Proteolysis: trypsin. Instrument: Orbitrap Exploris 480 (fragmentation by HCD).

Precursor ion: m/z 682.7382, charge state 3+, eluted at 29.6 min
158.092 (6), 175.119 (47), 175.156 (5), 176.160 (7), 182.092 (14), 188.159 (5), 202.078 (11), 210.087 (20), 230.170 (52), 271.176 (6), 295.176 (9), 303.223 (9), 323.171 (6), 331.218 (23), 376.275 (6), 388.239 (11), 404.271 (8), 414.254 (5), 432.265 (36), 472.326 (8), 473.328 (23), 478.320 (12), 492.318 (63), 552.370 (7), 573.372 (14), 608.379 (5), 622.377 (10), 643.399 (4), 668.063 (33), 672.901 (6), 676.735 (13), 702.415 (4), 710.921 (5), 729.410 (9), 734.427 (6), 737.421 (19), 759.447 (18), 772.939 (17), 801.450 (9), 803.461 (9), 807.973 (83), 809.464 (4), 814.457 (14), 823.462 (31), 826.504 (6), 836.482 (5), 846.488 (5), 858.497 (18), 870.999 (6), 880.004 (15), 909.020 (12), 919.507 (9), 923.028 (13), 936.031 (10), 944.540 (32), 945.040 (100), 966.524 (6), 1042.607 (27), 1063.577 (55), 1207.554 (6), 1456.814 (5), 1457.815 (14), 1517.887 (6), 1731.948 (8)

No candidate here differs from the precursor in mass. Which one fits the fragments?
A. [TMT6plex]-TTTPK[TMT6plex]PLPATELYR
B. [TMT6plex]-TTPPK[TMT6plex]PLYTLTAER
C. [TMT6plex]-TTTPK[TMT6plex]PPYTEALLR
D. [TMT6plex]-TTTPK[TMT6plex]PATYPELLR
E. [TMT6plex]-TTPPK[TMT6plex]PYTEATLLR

E
b and y ions matched: 5 for A, 11 for B, 10 for C, 7 for D and 20 for E.

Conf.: 99%
Labelled peaks:
y1-NH3: 158.092
y1: 175.119
intact tag: 230.170
y2-NH3: 271.176
a1: 303.223
b1: 331.218
a2: 404.271
b2-H2O: 414.254
b2: 432.265
b5++: 492.318
PPK[TMT6plex] internal: 552.370
y5: 573.372
b7++: 622.377
b8++: 672.901
precursor-H2O+++: 676.735
y6: 702.415
y10++: 710.921
b9++: 737.421
y11++: 759.447
b10++: 772.939
y7: 803.461
y12++: 807.973
b11-H2O++: 814.457
b11++: 823.462
y13++: 858.497
b12-H2O++: 870.999
b12++: 880.004
y8: 966.524
y9: 1063.577
b9-NH3: 1456.814
y11: 1517.887